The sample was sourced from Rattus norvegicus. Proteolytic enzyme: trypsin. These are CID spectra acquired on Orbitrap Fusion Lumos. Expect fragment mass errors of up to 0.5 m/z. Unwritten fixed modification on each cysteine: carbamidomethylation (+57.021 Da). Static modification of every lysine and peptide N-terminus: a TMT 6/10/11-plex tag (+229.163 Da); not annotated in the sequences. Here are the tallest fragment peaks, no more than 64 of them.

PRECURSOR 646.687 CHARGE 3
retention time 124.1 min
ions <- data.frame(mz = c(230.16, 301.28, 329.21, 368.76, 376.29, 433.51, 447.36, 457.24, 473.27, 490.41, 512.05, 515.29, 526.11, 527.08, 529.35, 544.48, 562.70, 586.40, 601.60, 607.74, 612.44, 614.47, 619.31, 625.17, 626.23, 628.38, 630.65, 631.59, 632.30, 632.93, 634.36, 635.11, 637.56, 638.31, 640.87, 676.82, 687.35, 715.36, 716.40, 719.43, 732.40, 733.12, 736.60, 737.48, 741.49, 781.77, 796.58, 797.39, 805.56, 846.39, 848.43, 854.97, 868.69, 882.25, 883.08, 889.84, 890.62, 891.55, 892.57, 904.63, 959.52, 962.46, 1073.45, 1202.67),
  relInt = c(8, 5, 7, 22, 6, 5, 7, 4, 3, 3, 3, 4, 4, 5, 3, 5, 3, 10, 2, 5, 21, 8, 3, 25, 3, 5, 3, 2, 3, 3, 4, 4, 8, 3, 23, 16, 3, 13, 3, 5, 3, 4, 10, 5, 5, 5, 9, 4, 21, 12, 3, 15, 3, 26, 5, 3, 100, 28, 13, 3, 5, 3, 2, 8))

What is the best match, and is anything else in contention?
#1 VQEEMLNEGFKR 99%

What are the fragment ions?
882.25,b11(2+)
640.87,parent-H2O(3+)
368.76,y4(2+)
612.44,y8(2+)
805.56,y11(2+)
676.82,y9(2+)
715.36,b4
846.39,b5
736.60,y4
586.40,b3
796.58,y11-H2O(2+)
1202.67,b8
329.21,b1
741.49,y10(2+)
737.48,y4+i
719.43,y4-NH3
301.28,a1
959.52,b6
457.24,b2
716.40,b4+i
490.41,y6(2+)
687.35,a4

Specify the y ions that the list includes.
y4, y6, y8, y9, y10 and y11.

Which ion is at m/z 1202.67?
The ion observed at m/z 1202.67 is b8. It represents the first 8 residues (VQEEMLNE), charge 1+.

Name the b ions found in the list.
b1, b2, b3, b4, b5, b6, b8 and b11.